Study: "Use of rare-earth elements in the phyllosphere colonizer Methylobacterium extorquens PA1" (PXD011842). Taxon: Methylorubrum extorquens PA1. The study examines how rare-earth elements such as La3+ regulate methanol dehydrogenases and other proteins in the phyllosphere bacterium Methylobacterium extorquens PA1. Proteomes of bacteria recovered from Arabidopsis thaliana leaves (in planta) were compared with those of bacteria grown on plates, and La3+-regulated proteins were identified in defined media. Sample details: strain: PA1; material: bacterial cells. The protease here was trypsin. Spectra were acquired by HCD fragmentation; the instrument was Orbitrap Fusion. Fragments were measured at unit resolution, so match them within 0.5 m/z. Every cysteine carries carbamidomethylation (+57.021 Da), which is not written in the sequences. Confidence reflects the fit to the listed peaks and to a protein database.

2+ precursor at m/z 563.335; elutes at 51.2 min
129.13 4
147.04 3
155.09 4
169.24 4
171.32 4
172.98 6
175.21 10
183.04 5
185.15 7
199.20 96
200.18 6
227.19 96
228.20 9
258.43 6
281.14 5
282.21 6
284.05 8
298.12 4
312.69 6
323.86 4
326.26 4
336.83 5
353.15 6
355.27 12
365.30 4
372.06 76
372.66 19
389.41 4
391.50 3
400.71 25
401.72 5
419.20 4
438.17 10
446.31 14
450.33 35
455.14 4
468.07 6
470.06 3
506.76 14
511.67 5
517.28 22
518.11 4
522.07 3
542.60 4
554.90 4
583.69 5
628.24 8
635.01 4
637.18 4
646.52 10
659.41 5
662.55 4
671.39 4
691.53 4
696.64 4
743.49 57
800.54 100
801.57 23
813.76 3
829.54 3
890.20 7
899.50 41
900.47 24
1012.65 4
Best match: LLVGPEAGITR 0.99
Modified residues: none
Chemical formula: C50H88N14O15
Intensity explained: 75%
Backbone bonds with an ion: 9 of 10
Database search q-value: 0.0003
Protein match: GTPase Der (engA, A0A1S1P018)
Residues: 205-215
Stretches of unproven order: I9-T10
Peak identities:
129.13 4 ?
147.04 3 ?
155.09 4 ?
169.24 4 ?
171.32 4 ?
172.98 6 ?
175.21 10 y1
183.04 5 ?
185.15 7 ?
199.20 96 a2
200.18 6 ?
227.19 96 b2
228.20 9 ?
258.43 6 ?
281.14 5 ?
282.21 6 ?
284.05 8 ?
298.12 4 ?
312.69 6 ?
323.86 4 y6^2+
326.26 4 b3
336.83 5 ?
353.15 6 ?
355.27 12 a4
365.30 4 b4-18
372.06 76 y7^2+
372.66 19 ?
389.41 4 y3
391.50 3 ?
400.71 25 y8^2+
401.72 5 ?
419.20 4 ?
438.17 10 ?
446.31 14 y4
450.33 35 y9^2+
455.14 4 ?
468.07 6 ?
470.06 3 ?
506.76 14 y10^2+
511.67 5 ?
517.28 22 y5
518.11 4 y5 13C
522.07 3 ?
542.60 4 ?
554.90 4 ?
583.69 5 ?
628.24 8 ?
635.01 4 ?
637.18 4 ?
646.52 10 y6
659.41 5 ?
662.55 4 ?
671.39 4 ?
691.53 4 ?
696.64 4 ?
743.49 57 y7
800.54 100 y8
801.57 23 y8 13C
813.76 3 ?
829.54 3 ?
890.20 7 ?
899.50 41 y9
900.47 24 y9 13C
1012.65 4 y10